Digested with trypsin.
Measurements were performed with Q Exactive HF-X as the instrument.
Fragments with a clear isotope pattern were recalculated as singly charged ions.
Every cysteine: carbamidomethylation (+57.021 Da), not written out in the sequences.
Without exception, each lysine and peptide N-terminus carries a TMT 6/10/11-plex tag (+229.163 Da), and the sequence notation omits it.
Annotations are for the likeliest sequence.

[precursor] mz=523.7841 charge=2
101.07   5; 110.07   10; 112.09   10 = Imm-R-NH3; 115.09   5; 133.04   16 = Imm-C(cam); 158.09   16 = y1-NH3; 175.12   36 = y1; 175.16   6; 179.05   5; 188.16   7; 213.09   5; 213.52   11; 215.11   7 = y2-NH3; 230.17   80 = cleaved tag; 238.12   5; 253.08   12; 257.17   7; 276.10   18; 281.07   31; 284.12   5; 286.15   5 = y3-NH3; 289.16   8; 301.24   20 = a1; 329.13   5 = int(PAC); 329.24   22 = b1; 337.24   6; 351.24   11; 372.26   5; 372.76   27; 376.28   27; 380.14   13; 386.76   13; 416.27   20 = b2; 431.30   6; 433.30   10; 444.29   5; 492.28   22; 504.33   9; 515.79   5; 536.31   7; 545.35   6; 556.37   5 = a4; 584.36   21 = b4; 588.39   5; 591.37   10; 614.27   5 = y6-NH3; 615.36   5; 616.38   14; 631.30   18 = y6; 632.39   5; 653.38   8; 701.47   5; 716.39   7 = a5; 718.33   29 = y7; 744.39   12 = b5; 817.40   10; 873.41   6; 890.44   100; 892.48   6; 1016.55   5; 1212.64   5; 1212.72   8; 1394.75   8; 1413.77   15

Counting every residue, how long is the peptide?
8 residues long.

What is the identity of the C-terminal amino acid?
The residue is arginine (R).

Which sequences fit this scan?
VSPACAGR
Confidence: confident

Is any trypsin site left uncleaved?
None.